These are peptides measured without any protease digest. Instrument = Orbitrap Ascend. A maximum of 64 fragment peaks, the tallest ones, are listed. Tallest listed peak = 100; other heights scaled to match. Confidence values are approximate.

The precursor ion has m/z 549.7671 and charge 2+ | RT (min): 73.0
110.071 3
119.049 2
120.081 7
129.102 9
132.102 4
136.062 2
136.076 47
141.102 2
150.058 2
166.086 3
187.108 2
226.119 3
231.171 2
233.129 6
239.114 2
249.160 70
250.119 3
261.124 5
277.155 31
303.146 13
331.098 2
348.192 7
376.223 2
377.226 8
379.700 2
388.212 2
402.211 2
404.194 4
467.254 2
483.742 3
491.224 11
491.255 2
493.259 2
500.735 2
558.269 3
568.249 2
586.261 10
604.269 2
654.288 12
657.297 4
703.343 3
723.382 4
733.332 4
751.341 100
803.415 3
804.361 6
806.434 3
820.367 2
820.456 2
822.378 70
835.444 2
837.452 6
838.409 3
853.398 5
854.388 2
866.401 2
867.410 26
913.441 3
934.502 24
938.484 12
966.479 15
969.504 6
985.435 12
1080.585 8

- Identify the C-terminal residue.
  That is phenylalanine (F).

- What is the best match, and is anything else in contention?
  LYAPYSTHF (almost certain, 99%)

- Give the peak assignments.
  Imm-H	110.071
Imm-F	120.081
Imm-Y	136.076
y1	166.086
int. PY-CO	233.129
int. TH	239.114
a2	249.160
int. PY	261.124
b2	277.155
y2	303.146
b3	348.192
y3	404.194
y4	491.224
int. PYSTH	586.261
y5	654.288
y6-H2O	733.332
y6	751.341
y7-H2O	804.361
y7	822.378
y8	985.435

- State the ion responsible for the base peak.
  Assignment for m/z 751.341: y6, i.e. the last 6 residues (PYSTHF), charge 1+.